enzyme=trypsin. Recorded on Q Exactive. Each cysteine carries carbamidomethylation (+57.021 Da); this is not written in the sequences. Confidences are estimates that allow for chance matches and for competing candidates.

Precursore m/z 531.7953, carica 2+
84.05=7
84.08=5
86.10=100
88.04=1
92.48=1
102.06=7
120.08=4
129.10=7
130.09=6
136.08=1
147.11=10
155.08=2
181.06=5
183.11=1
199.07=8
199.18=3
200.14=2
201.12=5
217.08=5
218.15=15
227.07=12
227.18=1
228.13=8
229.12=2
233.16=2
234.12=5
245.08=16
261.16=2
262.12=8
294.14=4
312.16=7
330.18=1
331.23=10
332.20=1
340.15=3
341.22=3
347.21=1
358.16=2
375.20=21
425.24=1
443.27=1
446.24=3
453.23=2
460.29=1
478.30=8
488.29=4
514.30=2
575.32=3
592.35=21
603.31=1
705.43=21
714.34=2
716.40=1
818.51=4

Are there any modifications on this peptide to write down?
The answer is no.

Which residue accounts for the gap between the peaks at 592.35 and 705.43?
A residue mass of 113.08, that of leucine or isoleucine (L/I), matches the observed gap of 113.08.

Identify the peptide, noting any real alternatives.
EDILNFLAK
P(correct): 99%
Could also be: none

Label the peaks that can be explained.
Imm-L/I 86.10, y(6) 705.43, y(5) 592.35, int. LNF 375.20, b(2) 245.08, y(2) 218.15, b(2)-H2O 227.07, y(3) 331.23, y(1) 147.11, y(4) 478.30, int. LN 228.13, int. NF 262.12, Imm-E-H2O 84.05, a(1) 102.06, y(1)-H2O 129.10, y(1)-NH3 130.09, Imm-K-NH3 84.08, a(2) 217.08, int. NF-CO 234.12, y(2)-NH3 201.12, y(7) 818.51, int. ILNF 488.29, Imm-F 120.08, int. ILN 341.22, int. IL-CO 199.18, int. NFLA 446.24, y(5)-NH3 575.32, b(3)-H2O 340.15, b(6)-H2O 714.34, b(4)-H2O 453.23, y(2)-H2O 200.14, b(3) 358.16, int. FL 261.16, int. FL-CO 233.16, int. DI 229.12, y(4)-H2O 460.29, int. FLA 332.20, int. IL 227.18, Imm-D 88.04

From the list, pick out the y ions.
y1, y2, y3, y4, y5, y6 and y7.